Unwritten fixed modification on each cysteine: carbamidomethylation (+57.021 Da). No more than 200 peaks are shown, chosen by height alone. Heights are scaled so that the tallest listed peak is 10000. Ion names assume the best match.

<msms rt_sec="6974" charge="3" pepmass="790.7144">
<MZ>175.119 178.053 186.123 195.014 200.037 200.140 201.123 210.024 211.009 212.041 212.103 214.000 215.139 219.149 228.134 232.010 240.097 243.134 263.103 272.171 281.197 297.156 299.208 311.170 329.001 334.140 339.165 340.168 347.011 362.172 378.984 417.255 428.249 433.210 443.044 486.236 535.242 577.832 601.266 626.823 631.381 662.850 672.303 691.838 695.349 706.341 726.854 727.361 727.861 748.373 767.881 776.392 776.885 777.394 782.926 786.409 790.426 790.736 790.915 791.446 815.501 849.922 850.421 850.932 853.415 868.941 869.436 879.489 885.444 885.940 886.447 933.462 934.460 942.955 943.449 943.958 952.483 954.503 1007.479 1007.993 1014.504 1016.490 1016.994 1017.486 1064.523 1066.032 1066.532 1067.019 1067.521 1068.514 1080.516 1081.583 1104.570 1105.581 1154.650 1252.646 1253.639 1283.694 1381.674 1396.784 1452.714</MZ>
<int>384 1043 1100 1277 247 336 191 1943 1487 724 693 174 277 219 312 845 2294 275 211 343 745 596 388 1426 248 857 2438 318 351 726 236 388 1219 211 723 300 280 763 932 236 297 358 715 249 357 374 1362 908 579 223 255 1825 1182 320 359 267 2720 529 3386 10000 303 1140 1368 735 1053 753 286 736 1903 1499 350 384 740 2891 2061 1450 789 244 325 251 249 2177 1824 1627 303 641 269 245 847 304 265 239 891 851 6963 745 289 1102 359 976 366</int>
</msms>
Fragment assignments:
417.26 → y3 +RNK
695.35 → y5 +YD
853.42 → y7 +SA
952.48 → y8 +V
1067.52 → y9 +D
1252.65 → y11 +GK
626.82 → y11++
1381.67 → y12 +E
1452.71 → y13 +A
726.85 → y13++
776.39 → y14++ +V
849.92 → y15++ +F
885.44 → y16++ +A
942.96 → y17++ +D
1016.49 → y18++ +F
1066.03 → y19++ +V
240.10 → b2 +[Gln->pyro-Glu]-QQ
339.17 → b3 +V
486.24 → b4 +F
601.27 → b5 +D
672.30 → b6 +A
748.37 → y6-H2O
934.46 → y8-H2O
767.88 → y14-NH3++
1007.48 → y18-H2O++
1007.99 → y18-NH3++
212.10 → a2
311.17 → a3
186.12 → internal GK
200.14 → internal QV-CO
228.13 → internal QV
263.10 → internal FD
334.14 → internal FDA
362.17 → internal VFD
433.21 → internal VFDA
340.17 → b3 13C
727.36 → y13++ 13C
727.86 → y13++ 13C2
850.42 → y15++ 13C
885.94 → y16++ 13C
886.45 → y16++ 13C2
943.45 → y17++ 13C
943.96 → y17++ 13C2
1016.99 → y18++ 13C
1066.53 → y19++ 13C
1253.64 → y11 13C
Proposed sequence: [Gln->pyro-Glu]-QQVFDAFVAEGKDVSAYDRNK
ID confidence: 99%
Chemical formula: C105H156N28O35
Calculated monoisotopic mass: 2369.1288 Da
Error: -3.1 ppm
Bond coverage: 14 of 20
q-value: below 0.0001
Species: Pseudomonas aeruginosa
Precursor neutral mass: 2369.121 Da
Order taken from the database: Q1-Q2, G11-K12, S15-A16, Y17-D18, R19-K21

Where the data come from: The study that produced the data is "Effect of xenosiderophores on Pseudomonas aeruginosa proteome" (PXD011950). The biological source of the sample is Pseudomonas aeruginosa PAO1. Cells lysed by sonication; protein precipitated with ammonium acetate in methanol, reduced, alkylated and digested with trypsin; nanoLC-MS/MS on an EASY-nLC 1000 with a Q Exactive Plus, label-free shotgun proteomics. The sample: strain: PAO1; material: cell lysate; medium: iron-starvation medium. The protease used was trypsin.